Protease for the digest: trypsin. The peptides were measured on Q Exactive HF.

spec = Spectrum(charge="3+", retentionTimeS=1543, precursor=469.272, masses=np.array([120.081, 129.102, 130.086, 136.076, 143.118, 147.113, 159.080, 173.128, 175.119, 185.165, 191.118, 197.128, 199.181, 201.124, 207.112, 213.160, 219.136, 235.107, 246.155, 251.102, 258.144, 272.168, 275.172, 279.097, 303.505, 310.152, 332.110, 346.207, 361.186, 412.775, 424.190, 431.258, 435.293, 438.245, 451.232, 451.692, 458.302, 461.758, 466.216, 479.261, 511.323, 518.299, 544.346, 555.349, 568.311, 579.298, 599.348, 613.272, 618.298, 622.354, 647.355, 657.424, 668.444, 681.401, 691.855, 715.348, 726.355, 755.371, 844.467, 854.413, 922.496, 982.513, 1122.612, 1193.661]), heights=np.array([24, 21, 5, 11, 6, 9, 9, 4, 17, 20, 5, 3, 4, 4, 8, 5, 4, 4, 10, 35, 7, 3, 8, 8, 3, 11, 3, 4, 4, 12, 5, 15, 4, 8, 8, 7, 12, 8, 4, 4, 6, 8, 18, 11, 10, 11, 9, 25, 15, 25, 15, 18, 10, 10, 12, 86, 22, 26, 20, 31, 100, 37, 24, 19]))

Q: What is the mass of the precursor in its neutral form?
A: Multiplying (m/z − 1.00728) by 3 gives a neutral mass of 1404.794 Da.

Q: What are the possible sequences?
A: LVASIGDKYLAGAK (99%)

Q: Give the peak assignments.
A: 129.102 (y(1)-18), 130.086 (y(1)-17), 136.076 (Y immonium), 147.113 (y(1)), 185.165 (a(2)), 201.124 (y(2)-17), 213.160 (b(2)), 258.144 (y(3)-17), 275.172 (y(3)), 346.207 (y(4)), 461.758 (y(9)^2+), 518.299 (y(10)^2+), 622.354 (y(6)), 922.496 (y(9)), 1122.612 (y(11)), 1193.661 (y(12))
Further peaks fit a co-eluting peptide: ASFADSEALKQLHDDAR (4+, m/z 469.23): 175.119 (y(1)), 246.155 (y(2)), 613.272 (y(5)), 726.355 (y(6)), 854.413 (y(7)), 982.513 (y(8))